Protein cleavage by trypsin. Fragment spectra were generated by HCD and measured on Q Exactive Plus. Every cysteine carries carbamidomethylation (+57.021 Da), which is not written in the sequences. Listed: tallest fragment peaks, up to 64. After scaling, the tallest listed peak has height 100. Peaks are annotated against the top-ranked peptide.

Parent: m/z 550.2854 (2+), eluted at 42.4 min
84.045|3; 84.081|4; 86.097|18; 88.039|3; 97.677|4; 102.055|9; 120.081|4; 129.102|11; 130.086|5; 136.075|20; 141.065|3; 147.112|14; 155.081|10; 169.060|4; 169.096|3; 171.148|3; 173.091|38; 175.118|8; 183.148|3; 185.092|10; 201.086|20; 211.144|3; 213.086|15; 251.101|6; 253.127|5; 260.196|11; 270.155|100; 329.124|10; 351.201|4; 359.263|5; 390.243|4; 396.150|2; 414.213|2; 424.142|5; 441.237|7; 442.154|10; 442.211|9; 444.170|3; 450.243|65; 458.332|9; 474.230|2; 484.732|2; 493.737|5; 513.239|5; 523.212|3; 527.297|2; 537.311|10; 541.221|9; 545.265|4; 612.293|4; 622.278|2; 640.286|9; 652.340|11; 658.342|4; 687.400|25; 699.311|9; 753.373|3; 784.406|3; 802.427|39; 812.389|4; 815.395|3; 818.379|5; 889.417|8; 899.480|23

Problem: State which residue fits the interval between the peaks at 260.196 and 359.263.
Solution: Observed 99.067, residue mass 99.068, matched to valine (V).

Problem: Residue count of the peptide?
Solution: Its length is 11 residues.

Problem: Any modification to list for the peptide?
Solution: None to report.

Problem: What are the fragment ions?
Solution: 450.243: y9++; 802.427: y8; 173.091: a2; 687.400: y7; 899.480: y9; 201.086: b2; 86.097: imm(L/I); 213.086: internal-PD; 147.112: y1; 260.196: y2; 129.102: y1-H2O; 185.092: internal-PD-CO; 442.154: internal-PDGGD; 102.055: imm(E); 541.221: internal-PDGGDV; 458.332: y4; 441.237: y9-H2O++; 359.263: y3; 130.086: y1-NH3; 84.081: imm(K-NH3); 88.039: imm(D); 84.045: imm(E-H2O)

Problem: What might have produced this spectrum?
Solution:
#1 AEPDGGDVVLK (prob. 99%)

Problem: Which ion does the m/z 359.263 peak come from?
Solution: The signal at m/z 359.263 is annotated y3: the last 3 residues (VLK), charge 1+.

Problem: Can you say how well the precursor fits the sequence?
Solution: The expected m/z is 550.2851, making the error +0.5 ppm.

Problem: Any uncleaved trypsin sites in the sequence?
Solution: No, none.

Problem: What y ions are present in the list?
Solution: y1, y2, y3, y4, y7, y8 and y9.